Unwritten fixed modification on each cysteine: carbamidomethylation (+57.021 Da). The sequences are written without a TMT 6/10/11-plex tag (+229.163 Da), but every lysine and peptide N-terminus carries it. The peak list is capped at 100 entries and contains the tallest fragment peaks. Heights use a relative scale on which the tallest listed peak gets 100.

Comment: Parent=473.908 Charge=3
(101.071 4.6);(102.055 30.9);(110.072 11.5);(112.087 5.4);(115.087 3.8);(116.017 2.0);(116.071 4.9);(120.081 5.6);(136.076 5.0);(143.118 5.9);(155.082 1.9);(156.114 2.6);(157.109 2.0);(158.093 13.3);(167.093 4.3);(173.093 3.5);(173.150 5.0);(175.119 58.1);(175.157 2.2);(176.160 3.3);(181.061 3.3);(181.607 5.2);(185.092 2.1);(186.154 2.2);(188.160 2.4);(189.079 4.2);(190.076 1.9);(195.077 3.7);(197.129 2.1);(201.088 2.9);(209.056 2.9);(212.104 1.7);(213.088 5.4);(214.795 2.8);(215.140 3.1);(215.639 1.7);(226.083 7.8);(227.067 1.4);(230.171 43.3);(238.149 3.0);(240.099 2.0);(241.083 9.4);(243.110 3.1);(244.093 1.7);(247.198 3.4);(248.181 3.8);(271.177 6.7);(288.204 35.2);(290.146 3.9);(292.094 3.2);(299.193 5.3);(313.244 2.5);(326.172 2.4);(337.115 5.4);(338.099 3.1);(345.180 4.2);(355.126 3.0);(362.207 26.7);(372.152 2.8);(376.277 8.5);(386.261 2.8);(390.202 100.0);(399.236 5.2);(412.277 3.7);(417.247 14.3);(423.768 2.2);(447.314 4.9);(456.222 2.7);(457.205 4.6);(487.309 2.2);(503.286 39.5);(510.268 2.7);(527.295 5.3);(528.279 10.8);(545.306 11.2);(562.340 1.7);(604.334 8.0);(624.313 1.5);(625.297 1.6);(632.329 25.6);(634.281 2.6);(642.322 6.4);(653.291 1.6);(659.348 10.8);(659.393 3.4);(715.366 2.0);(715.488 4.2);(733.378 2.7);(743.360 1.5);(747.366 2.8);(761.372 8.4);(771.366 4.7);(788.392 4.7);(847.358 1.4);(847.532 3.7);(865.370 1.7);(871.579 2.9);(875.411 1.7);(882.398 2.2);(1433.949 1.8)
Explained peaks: 175.119 -> y1, 288.204 -> y2, 417.247 -> y3, 545.306 -> y4, 659.348 -> y5, 788.392 -> y6, 390.202 -> b1, 503.286 -> b2, 632.329 -> b3, 761.372 -> b4, 875.411 -> b5, 157.109 -> y1-H2O, 158.093 -> y1-NH3, 271.177 -> y2-NH3, 399.236 -> y3-H2O, 527.295 -> y4-H2O, 528.279 -> y4-NH3, 642.322 -> y5-NH3, 771.366 -> y6-NH3, 743.360 -> b4-H2O, 362.207 -> a1, 604.334 -> a3, 733.378 -> a4, 226.083 -> int EN-H2O, 243.110 -> int NQ, 244.093 -> int EN, 372.152 -> int ENQ, 101.071 -> immonium Q, 102.055 -> immonium E, 112.087 -> immonium R-NH3, 230.171 -> cleaved tag
Sequence: CLEENQELR
Confidence: confident
Molecular formula: C55[13C]4H99N16[15N]O21S | Theoretical neutral mass: 1418.7027 Da | Share of listed intensity explained: 68% | Backbone bonds with an ion: 8 of 8 | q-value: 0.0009 | Source protein: NF-kappa-B essential modulator (IKBKG, Q9Y6K9) | Species: Homo sapiens | Observed mass: 1418.702 Da | Order taken from the database: none

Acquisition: Origin (species): Homo sapiens. Sample conditions: strain: iPSC line with NKX2-1 GFP and SFTPC tdTomato reporters; material: iPSC-derived alveolar epithelial type 2 cells; genotype: doxycycline-inducible KRAS G12D in AAVS1; extract: whole proteome; tmt mix: doxycycline vs vehicle. Proteolysis was carried out with trypsin. Acquisition was done on Q Exactive HF-X. Multiply charged fragments may be listed at their singly charged m/z, since the data were charge-deconvoluted.